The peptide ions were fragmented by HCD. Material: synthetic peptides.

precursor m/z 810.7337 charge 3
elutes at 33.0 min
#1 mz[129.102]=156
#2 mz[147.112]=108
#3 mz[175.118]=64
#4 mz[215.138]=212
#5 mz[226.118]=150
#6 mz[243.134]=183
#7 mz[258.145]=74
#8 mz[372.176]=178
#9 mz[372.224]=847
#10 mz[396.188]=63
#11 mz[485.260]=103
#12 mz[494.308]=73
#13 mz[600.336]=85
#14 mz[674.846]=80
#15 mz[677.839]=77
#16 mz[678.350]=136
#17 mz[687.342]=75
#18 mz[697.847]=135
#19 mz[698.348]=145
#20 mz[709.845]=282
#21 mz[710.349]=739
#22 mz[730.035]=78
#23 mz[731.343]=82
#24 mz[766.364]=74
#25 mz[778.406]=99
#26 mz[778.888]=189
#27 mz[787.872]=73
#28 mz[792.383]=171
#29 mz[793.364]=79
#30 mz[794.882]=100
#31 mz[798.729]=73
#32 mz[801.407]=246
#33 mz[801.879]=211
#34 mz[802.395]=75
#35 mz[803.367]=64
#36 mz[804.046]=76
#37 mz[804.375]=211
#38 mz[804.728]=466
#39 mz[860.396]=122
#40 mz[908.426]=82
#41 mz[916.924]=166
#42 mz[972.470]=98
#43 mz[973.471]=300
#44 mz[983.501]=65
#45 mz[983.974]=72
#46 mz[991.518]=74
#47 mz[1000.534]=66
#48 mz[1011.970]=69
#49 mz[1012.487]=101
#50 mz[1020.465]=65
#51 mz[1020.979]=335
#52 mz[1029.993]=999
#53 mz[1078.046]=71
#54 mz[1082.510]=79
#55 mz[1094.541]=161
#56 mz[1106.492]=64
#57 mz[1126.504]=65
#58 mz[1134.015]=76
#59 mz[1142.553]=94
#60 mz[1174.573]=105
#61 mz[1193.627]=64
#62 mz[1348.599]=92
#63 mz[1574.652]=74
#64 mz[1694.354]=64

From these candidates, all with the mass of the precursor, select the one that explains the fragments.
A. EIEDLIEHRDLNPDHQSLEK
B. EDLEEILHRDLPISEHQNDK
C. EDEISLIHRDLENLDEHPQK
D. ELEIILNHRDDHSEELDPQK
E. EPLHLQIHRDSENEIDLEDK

Answer: D

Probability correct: 98%
Fragment annotation: 129.102 -> y1-H2O | 147.112 -> y1 | 215.138 -> a2 | 226.118 -> int PQ | 243.134 -> b2 | 258.145 -> y2-NH3 | 372.176 -> b3 | 372.224 -> y3 | 485.260 -> b4 | 600.336 -> y5 | 674.846 -> b11^2 | 803.367 -> y13^2 | 804.728 -> parent-H2O^3 | 860.396 -> y14^2 | 908.426 -> y15-NH3^2 | 916.924 -> y15^2 | 972.470 -> b16^2 | 973.471 -> y16^2 | 1020.979 -> b17-H2O^2 | 1029.993 -> b17^2 | 1082.510 -> y9 | 1094.541 -> y18^2 | 1142.553 -> b19^2